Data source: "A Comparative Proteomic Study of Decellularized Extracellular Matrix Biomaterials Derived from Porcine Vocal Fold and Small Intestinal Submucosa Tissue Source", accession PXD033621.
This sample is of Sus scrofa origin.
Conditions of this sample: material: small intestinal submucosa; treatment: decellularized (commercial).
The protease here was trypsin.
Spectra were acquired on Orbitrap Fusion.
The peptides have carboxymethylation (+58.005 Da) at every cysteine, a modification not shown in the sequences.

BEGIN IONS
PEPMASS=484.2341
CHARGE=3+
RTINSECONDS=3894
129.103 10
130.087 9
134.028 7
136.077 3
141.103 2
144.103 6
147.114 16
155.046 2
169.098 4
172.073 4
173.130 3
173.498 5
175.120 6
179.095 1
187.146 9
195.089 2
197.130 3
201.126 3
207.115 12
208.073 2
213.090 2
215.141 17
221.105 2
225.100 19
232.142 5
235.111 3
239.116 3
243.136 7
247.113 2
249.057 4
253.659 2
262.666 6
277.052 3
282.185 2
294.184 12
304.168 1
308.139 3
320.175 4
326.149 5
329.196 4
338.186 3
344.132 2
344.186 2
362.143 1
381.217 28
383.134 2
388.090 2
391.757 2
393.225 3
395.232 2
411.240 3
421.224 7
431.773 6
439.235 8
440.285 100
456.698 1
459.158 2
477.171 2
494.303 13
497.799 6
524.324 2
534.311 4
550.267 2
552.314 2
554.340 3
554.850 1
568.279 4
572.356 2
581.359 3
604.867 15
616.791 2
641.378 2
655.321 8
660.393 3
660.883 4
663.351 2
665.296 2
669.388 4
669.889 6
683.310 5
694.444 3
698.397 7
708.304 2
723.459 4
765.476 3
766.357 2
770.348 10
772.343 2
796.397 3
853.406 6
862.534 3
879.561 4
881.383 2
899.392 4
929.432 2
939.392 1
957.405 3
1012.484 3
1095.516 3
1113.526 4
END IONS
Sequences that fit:
1. ISHTLEDCISFK (very strong)
Calculated mass: 1449.6810 Da; Mass error: -0.4 ppm; Explained intensity: 33%
What each peak is:
y3	381.217
y1	147.114
y4	494.303
y2	294.184
y1-H2O	129.103
y6	770.348
y1-NH3	130.087
b4	439.235
y5	655.321
b4-H2O	421.224
int SHT	326.149
b5-H2O	534.311
y9	1113.526
b3-H2O	320.175
y7	899.392
int SHT-H2O	308.139
b3	338.186
b2	201.126
b7	796.397
y9-H2O	1095.516
a4	411.240
a2	173.130
y8	1012.484
b8	957.405
int CIS-H2O	344.132
y7-H2O	881.383
y10-H2O++	616.791
int DCIS	477.171
int TLE	344.186
b6-H2O	663.351
b8-H2O	939.392
int CIS	362.143